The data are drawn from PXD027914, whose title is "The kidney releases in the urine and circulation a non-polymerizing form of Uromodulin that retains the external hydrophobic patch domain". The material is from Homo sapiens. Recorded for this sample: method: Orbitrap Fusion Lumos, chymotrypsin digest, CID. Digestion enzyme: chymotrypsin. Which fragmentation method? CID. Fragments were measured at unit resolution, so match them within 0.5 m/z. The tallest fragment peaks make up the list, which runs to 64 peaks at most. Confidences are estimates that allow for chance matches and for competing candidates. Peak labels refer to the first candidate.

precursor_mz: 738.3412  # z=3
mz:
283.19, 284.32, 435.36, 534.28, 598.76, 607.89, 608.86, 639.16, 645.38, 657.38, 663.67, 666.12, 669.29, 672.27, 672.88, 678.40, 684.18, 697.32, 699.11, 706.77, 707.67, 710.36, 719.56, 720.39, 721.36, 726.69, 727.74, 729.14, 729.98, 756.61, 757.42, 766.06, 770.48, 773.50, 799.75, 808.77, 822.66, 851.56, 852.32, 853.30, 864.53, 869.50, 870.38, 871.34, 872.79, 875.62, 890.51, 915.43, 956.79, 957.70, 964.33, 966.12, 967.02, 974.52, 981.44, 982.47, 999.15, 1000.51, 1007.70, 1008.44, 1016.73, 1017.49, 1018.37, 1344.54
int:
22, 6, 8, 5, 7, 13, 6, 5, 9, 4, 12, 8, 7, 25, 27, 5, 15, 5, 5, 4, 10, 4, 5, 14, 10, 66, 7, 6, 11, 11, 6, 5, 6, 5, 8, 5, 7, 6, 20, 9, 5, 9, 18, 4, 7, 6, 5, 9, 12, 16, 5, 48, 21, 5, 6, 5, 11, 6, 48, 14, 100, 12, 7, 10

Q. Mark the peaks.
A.
| m/z | ion |
|---|---|
| 1016.73 | b18 2+ |
| 966.12 | b17 2+ |
| 1007.70 | b18-H2O 2+ |
| 672.27 | b12 2+ |
| 283.19 | y2 |
| 852.32 | y7-H2O |
| 870.38 | y7 |
| 684.18 | y6 |
| 607.89 | b11 2+ |
| 756.61 | b13-H2O 2+ |
| 1344.54 | y11 |
| 869.50 | b8 |
| 853.30 | y7-H2O M+1 |
| 435.36 | b8 2+ |
| 669.29 | b6 |
| 822.66 | b14 2+ |
| 770.48 | b7 |
| 851.56 | b8-H2O |
| 981.44 | y8-H2O |
| 871.34 | y7 M+1 |

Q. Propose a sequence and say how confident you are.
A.
1. FAHSILTVSEEEWNTGETY (confidence 99%)

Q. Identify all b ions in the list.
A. b6, b7, b8, b11, b12, b14, b17 and b18.

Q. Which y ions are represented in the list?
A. y2, y6, y7 and y11.

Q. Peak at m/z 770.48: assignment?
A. The m/z 770.48 peak is b7, meaning the first 7 residues (FAHSILT), charge 1+.